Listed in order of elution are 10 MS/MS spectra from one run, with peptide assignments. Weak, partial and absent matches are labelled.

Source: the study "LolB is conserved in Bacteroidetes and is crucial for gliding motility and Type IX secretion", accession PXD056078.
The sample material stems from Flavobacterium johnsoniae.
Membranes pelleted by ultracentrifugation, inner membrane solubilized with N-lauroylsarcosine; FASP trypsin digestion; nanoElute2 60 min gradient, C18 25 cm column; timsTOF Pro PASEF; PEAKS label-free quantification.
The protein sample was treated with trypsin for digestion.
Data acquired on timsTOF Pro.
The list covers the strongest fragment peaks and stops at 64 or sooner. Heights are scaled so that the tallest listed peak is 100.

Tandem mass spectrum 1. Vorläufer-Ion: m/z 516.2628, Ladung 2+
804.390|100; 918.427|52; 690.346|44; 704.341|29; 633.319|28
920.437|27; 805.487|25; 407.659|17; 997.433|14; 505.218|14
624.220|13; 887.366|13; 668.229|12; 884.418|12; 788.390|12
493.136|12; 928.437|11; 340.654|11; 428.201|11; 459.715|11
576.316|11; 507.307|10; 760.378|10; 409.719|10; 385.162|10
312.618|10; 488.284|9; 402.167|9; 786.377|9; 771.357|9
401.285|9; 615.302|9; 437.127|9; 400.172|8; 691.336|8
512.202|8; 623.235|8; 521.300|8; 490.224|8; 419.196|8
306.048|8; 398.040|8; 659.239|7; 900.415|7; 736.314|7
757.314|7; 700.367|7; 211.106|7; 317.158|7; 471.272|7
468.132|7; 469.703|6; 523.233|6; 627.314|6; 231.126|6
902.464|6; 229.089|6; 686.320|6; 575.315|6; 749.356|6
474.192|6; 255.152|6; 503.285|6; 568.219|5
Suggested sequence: no confident match

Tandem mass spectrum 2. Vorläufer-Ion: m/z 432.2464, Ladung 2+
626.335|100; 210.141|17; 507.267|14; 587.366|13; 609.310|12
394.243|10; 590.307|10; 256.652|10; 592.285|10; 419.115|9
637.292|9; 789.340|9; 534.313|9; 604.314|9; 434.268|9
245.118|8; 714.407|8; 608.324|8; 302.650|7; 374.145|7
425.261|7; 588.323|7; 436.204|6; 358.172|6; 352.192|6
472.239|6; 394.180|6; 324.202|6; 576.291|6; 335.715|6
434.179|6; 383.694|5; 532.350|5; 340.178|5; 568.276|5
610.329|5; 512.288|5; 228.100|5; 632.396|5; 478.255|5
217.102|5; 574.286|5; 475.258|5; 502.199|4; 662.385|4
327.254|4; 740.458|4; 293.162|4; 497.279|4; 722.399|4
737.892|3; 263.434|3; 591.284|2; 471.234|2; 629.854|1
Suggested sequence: none found

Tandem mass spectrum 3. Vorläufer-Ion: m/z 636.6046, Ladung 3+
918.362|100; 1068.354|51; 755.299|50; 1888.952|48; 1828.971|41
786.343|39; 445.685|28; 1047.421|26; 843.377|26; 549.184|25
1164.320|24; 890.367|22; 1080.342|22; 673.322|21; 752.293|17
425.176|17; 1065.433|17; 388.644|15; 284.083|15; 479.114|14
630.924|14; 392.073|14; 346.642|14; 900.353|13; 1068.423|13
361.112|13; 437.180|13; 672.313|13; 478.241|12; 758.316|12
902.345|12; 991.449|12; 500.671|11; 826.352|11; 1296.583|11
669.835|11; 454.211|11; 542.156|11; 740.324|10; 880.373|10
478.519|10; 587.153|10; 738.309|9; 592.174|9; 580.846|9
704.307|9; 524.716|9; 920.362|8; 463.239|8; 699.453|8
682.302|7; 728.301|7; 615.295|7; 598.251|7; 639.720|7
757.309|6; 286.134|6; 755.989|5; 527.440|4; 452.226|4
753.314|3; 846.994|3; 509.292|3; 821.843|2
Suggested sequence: [-17.0265]-QGDEGREYFGNGYNYR [very strong, 99%]
Chemical formula: C83H110N24O29
Matched intensity: 30%
Cleavages seen: 6 of 15
Peak labels: y3 at 452.226, y4 at 615.295, prec-NH3+++ at 630.924, y5 at 672.313, b7 at 755.299, y7-NH3 at 826.352, y7 at 843.377, y15-NH3++ at 890.367, b8-H2O at 900.353, b8 at 918.362, b9-H2O at 1047.421, b9 at 1065.433

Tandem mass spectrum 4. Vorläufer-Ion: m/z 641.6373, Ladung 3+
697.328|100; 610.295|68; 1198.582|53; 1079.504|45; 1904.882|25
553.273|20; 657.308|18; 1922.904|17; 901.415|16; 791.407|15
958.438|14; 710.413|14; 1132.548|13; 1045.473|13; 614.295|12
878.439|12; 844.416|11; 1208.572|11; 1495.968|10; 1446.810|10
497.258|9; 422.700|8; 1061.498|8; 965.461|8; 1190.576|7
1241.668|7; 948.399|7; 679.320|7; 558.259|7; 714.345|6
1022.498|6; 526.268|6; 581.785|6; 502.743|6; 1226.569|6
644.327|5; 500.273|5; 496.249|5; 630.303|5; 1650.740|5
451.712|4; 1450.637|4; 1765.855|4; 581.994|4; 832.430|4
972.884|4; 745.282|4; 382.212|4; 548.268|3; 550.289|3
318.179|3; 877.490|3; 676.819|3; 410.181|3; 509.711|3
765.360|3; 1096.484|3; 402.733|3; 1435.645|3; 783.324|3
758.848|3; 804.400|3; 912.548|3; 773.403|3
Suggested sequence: not identified

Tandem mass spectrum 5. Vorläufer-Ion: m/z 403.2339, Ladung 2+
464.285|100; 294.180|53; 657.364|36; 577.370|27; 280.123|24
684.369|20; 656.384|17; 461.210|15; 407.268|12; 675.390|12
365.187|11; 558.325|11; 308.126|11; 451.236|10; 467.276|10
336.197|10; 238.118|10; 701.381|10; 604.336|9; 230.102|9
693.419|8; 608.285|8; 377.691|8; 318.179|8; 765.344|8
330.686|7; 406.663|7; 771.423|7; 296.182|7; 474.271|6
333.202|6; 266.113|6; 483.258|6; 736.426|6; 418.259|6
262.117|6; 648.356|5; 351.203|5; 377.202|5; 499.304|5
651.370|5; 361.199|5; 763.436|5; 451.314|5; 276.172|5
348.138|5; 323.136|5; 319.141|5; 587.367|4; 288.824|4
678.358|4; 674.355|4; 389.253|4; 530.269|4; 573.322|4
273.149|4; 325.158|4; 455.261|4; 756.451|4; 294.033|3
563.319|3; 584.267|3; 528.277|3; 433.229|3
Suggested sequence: NNLGLFK [moderate, 65%]
Peak labels: y2-H2O at 276.172, y2 at 294.180, internal-GLF at 318.179, y3-H2O at 389.253, y3 at 407.268, y4 at 464.285, y5 at 577.370

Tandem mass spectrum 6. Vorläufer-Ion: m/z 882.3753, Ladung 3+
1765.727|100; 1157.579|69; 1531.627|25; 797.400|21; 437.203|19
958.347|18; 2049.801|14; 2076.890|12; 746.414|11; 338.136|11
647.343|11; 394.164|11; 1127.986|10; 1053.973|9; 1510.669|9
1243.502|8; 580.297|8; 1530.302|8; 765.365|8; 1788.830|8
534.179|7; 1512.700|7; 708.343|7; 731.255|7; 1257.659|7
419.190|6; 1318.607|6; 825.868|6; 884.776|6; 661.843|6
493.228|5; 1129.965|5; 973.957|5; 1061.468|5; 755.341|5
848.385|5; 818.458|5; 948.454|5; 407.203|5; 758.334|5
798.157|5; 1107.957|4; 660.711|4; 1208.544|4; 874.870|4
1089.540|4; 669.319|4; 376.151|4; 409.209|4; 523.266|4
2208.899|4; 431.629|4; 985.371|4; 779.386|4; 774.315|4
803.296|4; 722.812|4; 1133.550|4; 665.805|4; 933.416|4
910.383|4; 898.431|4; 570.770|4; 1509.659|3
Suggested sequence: not identified

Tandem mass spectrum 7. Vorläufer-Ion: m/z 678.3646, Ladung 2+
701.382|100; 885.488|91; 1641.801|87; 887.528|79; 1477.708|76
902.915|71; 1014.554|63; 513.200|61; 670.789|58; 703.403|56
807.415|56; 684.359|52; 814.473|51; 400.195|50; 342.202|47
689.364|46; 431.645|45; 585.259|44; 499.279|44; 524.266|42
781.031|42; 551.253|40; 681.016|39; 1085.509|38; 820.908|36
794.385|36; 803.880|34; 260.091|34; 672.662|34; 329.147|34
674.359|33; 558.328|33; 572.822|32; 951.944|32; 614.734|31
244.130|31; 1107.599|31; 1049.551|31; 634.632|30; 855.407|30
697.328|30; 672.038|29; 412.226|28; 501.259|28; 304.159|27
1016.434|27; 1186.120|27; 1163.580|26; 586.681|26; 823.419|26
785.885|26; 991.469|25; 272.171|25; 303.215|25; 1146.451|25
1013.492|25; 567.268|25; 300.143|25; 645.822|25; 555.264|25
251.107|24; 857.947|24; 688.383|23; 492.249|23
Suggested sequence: no peptide assigned

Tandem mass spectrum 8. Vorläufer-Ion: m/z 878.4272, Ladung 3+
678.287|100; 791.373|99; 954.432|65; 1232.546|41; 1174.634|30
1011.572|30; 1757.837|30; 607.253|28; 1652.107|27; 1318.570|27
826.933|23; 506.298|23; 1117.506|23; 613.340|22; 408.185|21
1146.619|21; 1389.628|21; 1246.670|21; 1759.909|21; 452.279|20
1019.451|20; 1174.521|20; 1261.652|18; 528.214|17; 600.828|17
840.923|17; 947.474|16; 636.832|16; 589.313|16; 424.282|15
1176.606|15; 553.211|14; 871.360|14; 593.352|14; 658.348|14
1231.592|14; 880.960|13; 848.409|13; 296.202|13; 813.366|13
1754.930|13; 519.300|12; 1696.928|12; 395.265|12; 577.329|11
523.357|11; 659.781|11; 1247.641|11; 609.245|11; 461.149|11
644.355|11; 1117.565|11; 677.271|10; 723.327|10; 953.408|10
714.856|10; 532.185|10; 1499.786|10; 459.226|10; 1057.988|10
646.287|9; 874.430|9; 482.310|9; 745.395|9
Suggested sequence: VKPVVVSMGNYAASGGYYIAC[+57.0215]NANK [very weak, 35%]
Peak labels: b5 at 523.357, b17++ at 840.923, b10 at 1011.572, b11 at 1174.634, b16-H2O at 1499.786

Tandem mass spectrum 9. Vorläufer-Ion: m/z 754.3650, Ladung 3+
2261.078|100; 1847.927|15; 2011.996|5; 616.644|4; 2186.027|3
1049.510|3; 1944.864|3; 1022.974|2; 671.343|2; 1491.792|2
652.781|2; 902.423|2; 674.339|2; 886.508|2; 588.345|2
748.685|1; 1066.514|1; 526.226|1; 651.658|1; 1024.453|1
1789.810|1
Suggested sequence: not identified

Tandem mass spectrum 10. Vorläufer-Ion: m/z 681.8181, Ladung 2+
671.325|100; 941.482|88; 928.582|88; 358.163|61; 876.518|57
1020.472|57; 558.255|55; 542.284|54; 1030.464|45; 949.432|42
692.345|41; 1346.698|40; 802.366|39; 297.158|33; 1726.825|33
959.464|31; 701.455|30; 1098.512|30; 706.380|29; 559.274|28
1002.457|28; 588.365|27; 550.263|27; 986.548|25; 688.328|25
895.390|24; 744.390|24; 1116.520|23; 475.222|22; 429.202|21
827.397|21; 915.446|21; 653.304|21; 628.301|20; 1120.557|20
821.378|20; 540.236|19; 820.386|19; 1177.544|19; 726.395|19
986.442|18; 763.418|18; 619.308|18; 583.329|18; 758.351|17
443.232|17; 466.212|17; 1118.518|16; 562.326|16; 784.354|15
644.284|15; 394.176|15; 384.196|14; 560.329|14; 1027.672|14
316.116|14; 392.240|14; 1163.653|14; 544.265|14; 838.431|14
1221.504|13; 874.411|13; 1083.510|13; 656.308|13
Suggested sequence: unidentified